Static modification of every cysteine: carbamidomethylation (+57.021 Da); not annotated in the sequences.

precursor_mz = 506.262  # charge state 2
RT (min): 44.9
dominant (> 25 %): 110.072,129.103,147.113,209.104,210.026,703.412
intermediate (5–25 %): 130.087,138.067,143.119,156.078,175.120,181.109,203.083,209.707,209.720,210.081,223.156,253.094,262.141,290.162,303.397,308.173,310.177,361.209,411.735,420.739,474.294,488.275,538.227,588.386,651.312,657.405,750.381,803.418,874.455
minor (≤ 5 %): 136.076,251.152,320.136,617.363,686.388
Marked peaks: imm H at 110.072, y1-H2O+ at 129.103, y1-NH3+ at 130.087, y1+ at 147.113, a2+ at 181.109, b2+ at 209.104, y2+ at 262.141, b3-H2O+ at 320.136, y3+ at 361.209, y4+ at 474.294, b5+ at 538.227, b6+ at 651.312, b7+ at 750.381, y7+ at 803.418, y8+ at 874.455
Peptide: HAEAEIVDK, almost certain, 99%
Molecular formula: C43H70N12O16
Theoretical neutral mass: 1010.5033 Da
Backbone bonds with an ion: 6 of 8
From protein: Transmembrane GTPase Marf (Marf, Q7YU24)
Position in protein: 105-113
Measured neutral mass: 1010.509 Da
Termini: one end was not made by the enzyme

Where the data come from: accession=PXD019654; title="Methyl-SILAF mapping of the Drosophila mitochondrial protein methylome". Organism: Drosophila melanogaster. The proteins had been digested by trypsin. Fragmentation used: HCD.